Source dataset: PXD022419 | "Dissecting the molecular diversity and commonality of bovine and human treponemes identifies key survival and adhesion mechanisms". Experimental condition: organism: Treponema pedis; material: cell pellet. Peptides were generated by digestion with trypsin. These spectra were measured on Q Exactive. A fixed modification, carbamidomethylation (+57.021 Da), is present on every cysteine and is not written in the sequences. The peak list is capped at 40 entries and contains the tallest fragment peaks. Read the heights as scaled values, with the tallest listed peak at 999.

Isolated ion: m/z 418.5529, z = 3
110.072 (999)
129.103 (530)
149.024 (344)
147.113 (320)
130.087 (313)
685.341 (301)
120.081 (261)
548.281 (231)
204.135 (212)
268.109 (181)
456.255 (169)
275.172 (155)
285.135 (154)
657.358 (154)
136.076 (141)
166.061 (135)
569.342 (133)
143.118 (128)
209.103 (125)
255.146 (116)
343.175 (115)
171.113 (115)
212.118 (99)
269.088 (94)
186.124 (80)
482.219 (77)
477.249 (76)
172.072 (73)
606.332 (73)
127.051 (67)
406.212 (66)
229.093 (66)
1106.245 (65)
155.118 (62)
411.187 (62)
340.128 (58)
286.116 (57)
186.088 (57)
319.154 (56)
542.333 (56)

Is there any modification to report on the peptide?
No.

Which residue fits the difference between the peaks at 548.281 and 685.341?
The residue matching the gap of 137.060 is histidine (H), residue mass 137.059.

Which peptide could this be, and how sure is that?
LGNNAVHAAMAGK
Confidence: confident, 99%

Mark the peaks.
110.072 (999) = immonium H
129.103 (530) = y1-H2O
149.024 (344) = none
147.113 (320) = y1
130.087 (313) = y1-NH3
685.341 (301) = y7
120.081 (261) = none
548.281 (231) = y6
204.135 (212) = y2
268.109 (181) = none
456.255 (169) = none
275.172 (155) = y3
285.135 (154) = none
657.358 (154) = none
136.076 (141) = none
166.061 (135) = none
569.342 (133) = none
143.118 (128) = a2
209.103 (125) = HA internal
255.146 (116) = none
343.175 (115) = y7++
171.113 (115) = b2
212.118 (99) = none
269.088 (94) = none
186.124 (80) = y2-H2O
482.219 (77) = none
477.249 (76) = y5
172.072 (73) = GN internal
606.332 (73) = none
127.051 (67) = none
406.212 (66) = y4
229.093 (66) = NN internal
1106.245 (65) = none
155.118 (62) = none
411.187 (62) = none
340.128 (58) = none
286.116 (57) = GNN internal
186.088 (57) = NA internal
319.154 (56) = none
542.333 (56) = none

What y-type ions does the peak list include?
y1, y2, y3, y4, y5, y6 and y7.

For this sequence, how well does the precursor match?
Calculation gives m/z 418.5522, hence an error of +1.8 ppm.